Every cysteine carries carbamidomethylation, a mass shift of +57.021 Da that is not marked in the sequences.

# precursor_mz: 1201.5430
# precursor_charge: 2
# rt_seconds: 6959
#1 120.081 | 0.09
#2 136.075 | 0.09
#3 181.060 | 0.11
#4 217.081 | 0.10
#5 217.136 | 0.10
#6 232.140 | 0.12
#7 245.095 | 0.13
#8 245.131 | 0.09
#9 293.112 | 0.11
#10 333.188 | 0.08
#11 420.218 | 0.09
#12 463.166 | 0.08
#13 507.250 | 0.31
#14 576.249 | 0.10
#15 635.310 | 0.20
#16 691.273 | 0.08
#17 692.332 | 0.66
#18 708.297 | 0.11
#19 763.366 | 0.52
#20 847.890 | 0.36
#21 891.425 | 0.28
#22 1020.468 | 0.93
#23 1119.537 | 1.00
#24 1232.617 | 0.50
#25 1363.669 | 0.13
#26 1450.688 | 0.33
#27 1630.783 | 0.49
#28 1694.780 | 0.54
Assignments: 136.075 is Y immonium; 217.136 is a2; 232.140 is y2; 245.095 is internal PM[Oxidation]; 245.131 is b2; 293.112 is internal YE; 333.188 is y3; 420.218 is y4; 463.166 is internal PM[Oxidation]SM; 507.250 is y5; 576.249 is b5-H2O; 635.310 is y7; 691.273 is b6-NH3; 692.332 is y8; 708.297 is b6; 763.366 is y9; 847.890 is y17(2+); 891.425 is y10; 1020.468 is y11; 1119.537 is y12; 1232.617 is y13; 1363.669 is y14; 1450.688 is y15; 1630.783 is y17-CH4SO; 1694.780 is y17
Peptide: LMYEGNPM[Oxidation]SMIVEQAGGASSTGR
Probability: 0.99
Lower-ranked matches: nothing close
Mods: oxidation on M8
Molecular formula: C98H160N28O36S3
Calculated monoisotopic mass: 2401.0712 Da
Precursor error: +0.1 ppm
Explained intensity: 96%
Bond coverage: 15 of 22
Measured neutral mass: 2401.071 Da

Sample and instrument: Experimental condition: organism: microbial mat metagenome (Epsilon- and Gammaproteobacteria); material: filamentous microbial biofilm; setting: shallow-water marine gas vent, about 3 m depth; extract: total protein, Laemmli buffer and urea, in-gel trypsin digest; method: label-free nanoLC-MS/MS, C18, Q Exactive HF, data-dependent acquisition. The sample was digested using trypsin.